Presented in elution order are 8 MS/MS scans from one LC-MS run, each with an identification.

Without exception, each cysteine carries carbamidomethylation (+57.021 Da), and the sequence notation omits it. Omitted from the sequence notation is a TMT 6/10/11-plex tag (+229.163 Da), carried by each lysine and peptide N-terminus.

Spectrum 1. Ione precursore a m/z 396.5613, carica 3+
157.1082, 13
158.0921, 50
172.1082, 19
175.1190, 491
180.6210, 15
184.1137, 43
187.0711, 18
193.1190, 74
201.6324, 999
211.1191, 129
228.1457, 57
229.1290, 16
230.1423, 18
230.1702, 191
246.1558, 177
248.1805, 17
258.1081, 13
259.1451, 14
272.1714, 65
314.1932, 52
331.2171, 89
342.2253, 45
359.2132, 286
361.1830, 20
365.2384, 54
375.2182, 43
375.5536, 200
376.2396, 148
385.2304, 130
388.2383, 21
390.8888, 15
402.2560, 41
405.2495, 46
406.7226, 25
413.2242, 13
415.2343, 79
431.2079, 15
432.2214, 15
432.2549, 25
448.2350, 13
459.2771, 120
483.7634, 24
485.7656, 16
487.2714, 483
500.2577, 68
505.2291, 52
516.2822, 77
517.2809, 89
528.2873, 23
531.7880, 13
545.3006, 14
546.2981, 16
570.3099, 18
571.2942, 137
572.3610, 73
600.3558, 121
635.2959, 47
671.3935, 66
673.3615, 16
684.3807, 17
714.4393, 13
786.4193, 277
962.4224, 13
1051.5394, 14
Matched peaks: y1 = 175.1190 | y2 = 331.2171 | y3 = 402.2560 | y3++ = 201.6324 | y4 = 517.2809 | y4++ = 259.1451 | y7++ = 415.2343 | b1 = 359.2132 | b2 = 487.2714 | b3 = 600.3558 | b4 = 671.3935 | b5 = 786.4193 | y1-H2O = 157.1082 | y1-NH3 = 158.0921 | y2-NH3 = 314.1932 | y3-NH3 = 385.2304 | y3-NH3++ = 193.1190 | y4-NH3 = 500.2577 | y5-H2O = 570.3099 | y5-NH3 = 571.2942 | y6-NH3 = 684.3807 | y7-NH3++ = 406.7226 | a2 = 459.2771 | a3 = 572.3610 | parent-NH3+++ = 390.8888 | int. AD = 187.0711 | int. AR = 228.1457 | int. ADA = 258.1081 | tag ion = 230.1702
Matches:
1. EQLADARR (99%)
Modifications: only the fixed ones; Calculated monoisotopic mass: 1186.6621 Da; Intensity explained: 73%

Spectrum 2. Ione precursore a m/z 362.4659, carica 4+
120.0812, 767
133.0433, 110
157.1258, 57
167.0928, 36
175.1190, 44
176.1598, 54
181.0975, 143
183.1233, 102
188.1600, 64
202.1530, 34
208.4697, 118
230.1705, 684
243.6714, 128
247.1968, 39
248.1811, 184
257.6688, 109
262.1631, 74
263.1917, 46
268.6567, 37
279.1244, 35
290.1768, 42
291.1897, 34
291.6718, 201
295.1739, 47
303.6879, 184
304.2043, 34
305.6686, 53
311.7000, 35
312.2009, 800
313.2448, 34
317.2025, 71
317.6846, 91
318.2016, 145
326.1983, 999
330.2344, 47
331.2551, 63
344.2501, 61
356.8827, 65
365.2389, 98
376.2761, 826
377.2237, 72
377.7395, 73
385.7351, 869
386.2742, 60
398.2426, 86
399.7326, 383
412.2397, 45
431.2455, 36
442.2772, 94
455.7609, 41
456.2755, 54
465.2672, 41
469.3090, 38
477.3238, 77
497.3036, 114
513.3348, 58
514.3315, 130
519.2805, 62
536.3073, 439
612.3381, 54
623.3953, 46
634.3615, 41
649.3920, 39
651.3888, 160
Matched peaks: y1 = 376.2761 | y2 = 536.3073 | y2++ = 268.6567 | y3 = 649.3920 | b1 = 386.2742 | b2 = 514.3315 | b2++ = 257.6688 | b3 = 651.3888 | b3++ = 326.1983 | b4++ = 399.7326 | b5++ = 456.2755 | y2-NH3 = 519.2805 | b2-NH3 = 497.3036 | b3-NH3 = 634.3615 | b3-NH3++ = 317.6846 | a3 = 623.3953 | imm(F) = 120.0812 | imm(C(cam)) = 133.0433 | tag ion = 230.1705
Matches:
1. RQHFLCK (99%)
Modifications: only the fixed ones; Calculated monoisotopic mass: 1445.8331 Da; Intensity explained: 52%

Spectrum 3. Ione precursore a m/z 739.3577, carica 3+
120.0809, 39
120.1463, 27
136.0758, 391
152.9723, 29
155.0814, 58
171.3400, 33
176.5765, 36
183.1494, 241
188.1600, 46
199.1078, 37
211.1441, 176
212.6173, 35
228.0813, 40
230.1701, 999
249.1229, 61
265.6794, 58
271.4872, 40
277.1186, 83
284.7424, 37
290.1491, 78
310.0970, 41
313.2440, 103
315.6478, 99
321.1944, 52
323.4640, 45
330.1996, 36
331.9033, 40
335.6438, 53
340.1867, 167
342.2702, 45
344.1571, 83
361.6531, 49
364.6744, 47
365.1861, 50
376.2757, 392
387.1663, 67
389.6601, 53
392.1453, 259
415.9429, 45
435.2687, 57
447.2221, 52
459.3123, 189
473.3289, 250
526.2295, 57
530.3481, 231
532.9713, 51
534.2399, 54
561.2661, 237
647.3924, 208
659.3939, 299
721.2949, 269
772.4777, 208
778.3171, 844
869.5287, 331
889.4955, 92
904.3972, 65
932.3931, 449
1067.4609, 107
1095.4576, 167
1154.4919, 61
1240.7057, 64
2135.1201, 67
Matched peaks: y1 = 376.2757 | b2 = 447.2221 | b3 = 561.2661 | b4 = 721.2949 | b5 = 778.3171 | b7 = 932.3931 | b8 = 1095.4576 | y2-CH4SO = 459.3123 | y3-CH4SO = 530.3481 | y4-CH4SO = 659.3939 | y5-CH4SO = 772.4777 | y6-CH4SO = 869.5287 | a7 = 904.3972 | a8 = 1067.4609 | int. PLE = 340.1867 | imm(Y) = 136.0758 | tag ion = 230.1701
Matches:
1. CGNCGPGYSTPLEAM[Oxidation]K (90%)
Modifications: oxidation on M15; Calculated monoisotopic mass: 2215.0477 Da; Intensity explained: 62%

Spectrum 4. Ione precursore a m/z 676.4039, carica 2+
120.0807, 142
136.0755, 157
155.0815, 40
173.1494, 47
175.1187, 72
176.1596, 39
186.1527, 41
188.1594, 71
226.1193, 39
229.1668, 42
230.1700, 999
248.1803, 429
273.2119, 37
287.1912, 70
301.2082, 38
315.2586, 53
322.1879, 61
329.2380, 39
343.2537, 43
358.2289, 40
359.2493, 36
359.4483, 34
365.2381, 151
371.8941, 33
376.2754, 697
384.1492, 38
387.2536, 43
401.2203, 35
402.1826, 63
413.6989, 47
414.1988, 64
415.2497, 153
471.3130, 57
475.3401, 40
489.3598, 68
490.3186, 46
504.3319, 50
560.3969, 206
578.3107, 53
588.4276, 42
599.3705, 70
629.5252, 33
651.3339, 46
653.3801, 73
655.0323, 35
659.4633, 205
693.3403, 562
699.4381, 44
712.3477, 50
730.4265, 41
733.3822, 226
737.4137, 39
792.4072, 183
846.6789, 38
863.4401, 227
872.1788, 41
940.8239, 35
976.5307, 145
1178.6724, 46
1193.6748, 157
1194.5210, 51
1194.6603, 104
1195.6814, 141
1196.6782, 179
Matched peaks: y1 = 376.2754 | y2 = 489.3598 | y3 = 560.3969 | y4 = 659.4633 | b1 = 287.1912 | b2 = 415.2497 | b3 = 578.3107 | b4 = 693.3403 | b5 = 792.4072 | b6 = 863.4401 | b7 = 976.5307 | y1-NH3 = 359.2493 | a2 = 387.2536 | imm(Y) = 136.0755 | tag ion = 230.1700
Matches:
1. GQYDVAIK (99%)
Modifications: only the fixed ones; Calculated monoisotopic mass: 1350.7913 Da; Intensity explained: 53%

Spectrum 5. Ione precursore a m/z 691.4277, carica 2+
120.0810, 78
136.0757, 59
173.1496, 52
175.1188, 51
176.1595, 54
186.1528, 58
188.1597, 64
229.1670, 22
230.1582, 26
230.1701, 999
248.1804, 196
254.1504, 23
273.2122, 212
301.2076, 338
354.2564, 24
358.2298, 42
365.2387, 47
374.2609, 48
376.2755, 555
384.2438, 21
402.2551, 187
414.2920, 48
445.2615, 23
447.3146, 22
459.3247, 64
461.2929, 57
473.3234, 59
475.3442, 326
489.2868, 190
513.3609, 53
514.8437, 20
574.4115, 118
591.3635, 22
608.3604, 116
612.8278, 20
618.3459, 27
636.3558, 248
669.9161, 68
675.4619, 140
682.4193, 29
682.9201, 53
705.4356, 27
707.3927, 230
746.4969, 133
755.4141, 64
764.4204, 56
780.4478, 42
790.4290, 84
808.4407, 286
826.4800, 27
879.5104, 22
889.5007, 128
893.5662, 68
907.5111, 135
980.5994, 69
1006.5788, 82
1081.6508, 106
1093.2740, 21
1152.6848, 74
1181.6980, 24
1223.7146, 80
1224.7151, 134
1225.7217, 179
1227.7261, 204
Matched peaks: y1 = 376.2755 | y2 = 475.3442 | y3 = 574.4115 | y4 = 675.4619 | y5 = 746.4969 | y6 = 893.5662 | y7 = 980.5994 | y8 = 1081.6508 | b1 = 301.2076 | b2 = 402.2551 | b3 = 489.2868 | b4 = 636.3558 | b5 = 707.3927 | b6 = 808.4407 | b7 = 907.5111 | b8 = 1006.5788 | y5-NH3++ = 365.2387 | b2-H2O = 384.2438 | b4-H2O = 618.3459 | b6-H2O = 790.4290 | b7-H2O = 889.5007 | a1 = 273.2122 | a2 = 374.2609 | a3 = 461.2929 | a4 = 608.3604 | a6 = 780.4478 | a7 = 879.5104 | parent-H2O++ = 682.4193 | parent-NH3++ = 682.9201 | imm(F) = 120.0810 | tag ion = 230.1701
Matches:
1. ATSFATVVK (99%)
Modifications: only the fixed ones; Calculated monoisotopic mass: 1380.8382 Da; Intensity explained: 73%

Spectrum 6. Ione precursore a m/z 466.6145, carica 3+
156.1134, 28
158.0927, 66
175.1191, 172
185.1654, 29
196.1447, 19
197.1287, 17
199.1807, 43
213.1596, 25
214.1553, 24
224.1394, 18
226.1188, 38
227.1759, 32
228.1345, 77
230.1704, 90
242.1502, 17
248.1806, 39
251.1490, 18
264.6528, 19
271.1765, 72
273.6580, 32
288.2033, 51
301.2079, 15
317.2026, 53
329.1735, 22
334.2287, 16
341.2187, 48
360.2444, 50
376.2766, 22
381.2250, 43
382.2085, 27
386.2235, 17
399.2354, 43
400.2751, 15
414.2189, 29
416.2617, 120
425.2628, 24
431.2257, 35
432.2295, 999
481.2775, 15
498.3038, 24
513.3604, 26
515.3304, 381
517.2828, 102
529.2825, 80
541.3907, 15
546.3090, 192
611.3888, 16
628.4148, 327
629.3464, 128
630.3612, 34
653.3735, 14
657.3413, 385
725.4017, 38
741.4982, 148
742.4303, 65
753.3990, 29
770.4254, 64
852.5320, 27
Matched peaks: y1 = 175.1191 | y2 = 288.2033 | y3 = 416.2617 | y4 = 515.3304 | y5 = 628.4148 | y6 = 741.4982 | b1 = 317.2026 | b2 = 432.2295 | b3 = 529.2825 | b4 = 657.3413 | b5 = 770.4254 | y1-NH3 = 158.0927 | y2-NH3 = 271.1765 | y3-NH3 = 399.2354 | y4-NH3 = 498.3038 | y5-NH3 = 611.3888 | y7-NH3 = 852.5320 | b2-H2O = 414.2189 | b5-NH3 = 753.3990 | a4 = 629.3464 | a5 = 742.4303 | int. IV-CO = 185.1654 | int. LI-CO = 199.1807 | int. IV = 213.1596 | int. QL-CO = 214.1553 | int. PQ = 226.1188 | int. LI = 227.1759 | int. VQ = 228.1345 | int. QL = 242.1502 | int. IVQ = 341.2187 | tag ion = 230.1704
Matches:
1. SDPQLIVQLR (99%)
Modifications: only the fixed ones; Calculated monoisotopic mass: 1396.8241 Da; Intensity explained: 80%

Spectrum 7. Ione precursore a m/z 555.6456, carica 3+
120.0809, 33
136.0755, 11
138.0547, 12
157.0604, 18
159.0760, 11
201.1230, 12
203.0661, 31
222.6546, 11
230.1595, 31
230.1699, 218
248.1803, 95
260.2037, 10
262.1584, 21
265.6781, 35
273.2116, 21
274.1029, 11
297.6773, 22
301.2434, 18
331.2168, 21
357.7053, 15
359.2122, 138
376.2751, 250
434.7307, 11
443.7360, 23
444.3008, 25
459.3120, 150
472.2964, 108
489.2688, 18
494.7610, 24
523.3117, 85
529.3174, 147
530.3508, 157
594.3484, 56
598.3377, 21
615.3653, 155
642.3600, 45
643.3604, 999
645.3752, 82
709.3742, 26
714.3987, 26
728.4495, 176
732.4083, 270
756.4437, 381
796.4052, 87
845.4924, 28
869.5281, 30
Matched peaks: y1 = 376.2751 | y2 = 523.3117 | y2++ = 262.1584 | y3 = 594.3484 | y3++ = 297.6773 | y4 = 709.3742 | y5 = 796.4052 | b1 = 359.2122 | b2 = 472.2964 | b3 = 529.3174 | b4 = 643.3604 | b5 = 756.4437 | b6 = 869.5281 | y2-CH4SO = 459.3120 | y2-CH4SO++ = 230.1595 | y3-CH4SO = 530.3508 | y3-CH4SO++ = 265.6781 | y4-CH4SO = 645.3752 | y5-CH4SO = 732.4083 | y6-CH4SO = 845.4924 | a1 = 331.2168 | a2 = 444.3008 | a4 = 615.3653 | a5 = 728.4495 | int. IS = 201.1230 | int. SD = 203.0661 | int. SDA = 274.1029 | tag ion = 230.1699
Matches:
1. EIGNIISDAM[Oxidation]K (99%)
Modifications: oxidation on M10; Calculated monoisotopic mass: 1663.9221 Da; Intensity explained: 90%

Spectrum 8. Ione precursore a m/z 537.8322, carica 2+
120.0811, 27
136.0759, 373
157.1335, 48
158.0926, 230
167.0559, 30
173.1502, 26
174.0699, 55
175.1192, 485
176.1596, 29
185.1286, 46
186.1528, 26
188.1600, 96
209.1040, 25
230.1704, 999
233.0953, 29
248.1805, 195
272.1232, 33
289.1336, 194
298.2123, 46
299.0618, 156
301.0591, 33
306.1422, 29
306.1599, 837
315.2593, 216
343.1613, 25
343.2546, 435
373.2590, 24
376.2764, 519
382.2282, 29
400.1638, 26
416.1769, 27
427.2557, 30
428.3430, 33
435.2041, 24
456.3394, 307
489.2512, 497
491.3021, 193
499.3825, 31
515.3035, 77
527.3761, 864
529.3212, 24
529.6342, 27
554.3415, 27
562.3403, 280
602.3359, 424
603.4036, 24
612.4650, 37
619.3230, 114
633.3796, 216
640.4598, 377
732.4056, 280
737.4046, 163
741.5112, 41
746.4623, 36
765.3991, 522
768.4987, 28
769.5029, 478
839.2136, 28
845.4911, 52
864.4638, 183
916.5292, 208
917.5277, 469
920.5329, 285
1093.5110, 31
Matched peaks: y1 = 175.1192 | y2 = 306.1599 | y3 = 435.2041 | y5 = 619.3230 | y6 = 732.4056 | b1 = 343.2546 | b2 = 456.3394 | b3 = 527.3761 | b4 = 640.4598 | b5 = 769.5029 | y1-NH3 = 158.0926 | y2-NH3 = 289.1336 | a1 = 315.2593 | a2 = 428.3430 | a3 = 499.3825 | a4 = 612.4650 | a5 = 741.5112 | parent-NH3++ = 529.3212 | int. LA-CO = 157.1335 | int. LA = 185.1286 | int. LAI = 298.2123 | int. LAIE = 427.2557 | tag ion = 230.1704
Matches:
1. ILAIEMR (99%)
Modifications: only the fixed ones; Calculated monoisotopic mass: 1073.6470 Da; Intensity explained: 53%
Probably mixed in: SGDLYVLAADK, charge 3, m/z 537.31; its peaks: y1 = 376.2764 | b3 = 489.2512 | y2 = 491.3021 | y3 = 562.3403 | b4 = 602.3359 | y4 = 633.3796 | y5 = 746.4623 | b5 = 765.3991 | b6 = 864.4638

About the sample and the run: organism=Homo sapiens. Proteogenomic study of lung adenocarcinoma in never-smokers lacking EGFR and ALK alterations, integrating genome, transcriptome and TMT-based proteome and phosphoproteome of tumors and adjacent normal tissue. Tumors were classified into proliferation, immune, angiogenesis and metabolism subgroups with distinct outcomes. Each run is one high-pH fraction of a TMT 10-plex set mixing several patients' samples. Sample details: material: lung tissue; clinical group: never-smoker lung adenocarcinoma without EGFR or ALK alteration; extract: tryptic peptides, high-pH reversed-phase fraction, global proteome; fraction: 18. The protease here was trypsin. The spectra come from Q Exactive, and fragmentation was by HCD.